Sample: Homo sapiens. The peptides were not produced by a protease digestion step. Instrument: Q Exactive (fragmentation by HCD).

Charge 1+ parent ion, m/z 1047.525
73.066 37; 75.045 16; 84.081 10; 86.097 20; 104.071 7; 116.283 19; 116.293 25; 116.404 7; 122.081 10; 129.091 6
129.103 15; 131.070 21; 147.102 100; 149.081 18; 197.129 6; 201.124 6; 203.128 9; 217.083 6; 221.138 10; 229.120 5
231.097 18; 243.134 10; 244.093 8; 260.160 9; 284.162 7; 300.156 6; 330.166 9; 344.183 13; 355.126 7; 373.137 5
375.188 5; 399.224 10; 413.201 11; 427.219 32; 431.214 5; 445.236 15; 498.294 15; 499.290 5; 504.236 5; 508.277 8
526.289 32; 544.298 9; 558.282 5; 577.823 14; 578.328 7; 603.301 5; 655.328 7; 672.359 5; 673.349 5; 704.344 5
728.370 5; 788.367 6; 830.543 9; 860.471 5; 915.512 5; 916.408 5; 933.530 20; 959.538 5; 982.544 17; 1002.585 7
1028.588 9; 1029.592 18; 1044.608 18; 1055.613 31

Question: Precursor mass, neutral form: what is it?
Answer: Result 1046.518 Da; calc: (m/z − 1.00728) × 1.

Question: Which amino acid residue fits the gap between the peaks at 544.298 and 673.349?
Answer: Spacing 129.051 -> glutamate (E), residue mass 129.043.

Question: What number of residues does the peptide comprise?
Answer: Residues: 9.

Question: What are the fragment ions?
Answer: imm L/I = 86.097, b2 = 231.097, y2 = 260.160, int(TVE) = 330.166, b3 = 344.183, int(EDQ-H2O) = 355.126, int(EDQ) = 373.137, y3 = 375.188, b4-H2O = 427.219, b4 = 445.236, y4 = 504.236, b5-H2O = 526.289, b5 = 544.298, y5 = 603.301, b6-H2O = 655.328, b6 = 673.349, y6 = 704.344, b7 = 788.367

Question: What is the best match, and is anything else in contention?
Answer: TEITVEDQL
Estimated confidence: confident, 99%

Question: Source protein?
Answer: Non-selective voltage-gated ion channel VDAC1 (VDAC1, P21796), residues 83 to 91.

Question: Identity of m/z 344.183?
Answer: Peak at m/z 344.183, assigned b3: the first 3 residues (TEI), charge 1+.